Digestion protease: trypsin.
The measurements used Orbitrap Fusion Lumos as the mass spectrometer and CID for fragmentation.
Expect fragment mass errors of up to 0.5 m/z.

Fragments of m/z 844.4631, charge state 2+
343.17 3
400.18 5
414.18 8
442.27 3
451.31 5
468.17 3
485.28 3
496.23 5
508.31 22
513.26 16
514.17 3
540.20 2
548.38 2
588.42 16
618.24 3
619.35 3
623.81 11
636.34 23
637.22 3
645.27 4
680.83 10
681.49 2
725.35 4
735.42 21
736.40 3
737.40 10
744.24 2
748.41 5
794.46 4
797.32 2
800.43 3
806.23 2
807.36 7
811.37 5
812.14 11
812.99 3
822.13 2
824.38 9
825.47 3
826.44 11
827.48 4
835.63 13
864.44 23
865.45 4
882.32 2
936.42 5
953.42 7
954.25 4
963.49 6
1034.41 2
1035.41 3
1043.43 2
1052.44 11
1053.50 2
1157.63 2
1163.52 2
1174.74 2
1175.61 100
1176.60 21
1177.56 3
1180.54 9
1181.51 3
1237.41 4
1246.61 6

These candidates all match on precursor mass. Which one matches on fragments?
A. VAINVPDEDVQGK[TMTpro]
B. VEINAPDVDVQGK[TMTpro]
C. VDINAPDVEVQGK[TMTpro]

C - VDINAPDVEVQGK[TMTpro].

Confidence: high
Peak annotations:
1175.61,y8
636.34,y3
864.44,y5
508.31,y2
1176.60,y8 M+1
735.42,y4
588.42,y8^2
513.26,b5
835.63,precursor-H2O^2
1052.44,b10
623.81,y9^2
680.83,y10^2
737.40,y11^2
824.38,b8
1180.54,b11
414.18,a4
953.42,b9
807.36,b8-NH3
963.49,y6
1246.61,y9
451.31,y1
496.23,b5-NH3
936.42,b9-NH3
725.35,b7
865.45,y5 M+1
954.25,b9 M+1
637.22,y3 M+1
485.28,a5
619.35,y3-NH3
1035.41,b10-NH3
825.47,b8 M+1
442.27,b4
736.40,y4 M+1
1181.51,b11 M+1
514.17,b5 M+1
1053.50,b10 M+1
1157.63,y8-H2O
1034.41,b10-H2O
1163.52,b11-NH3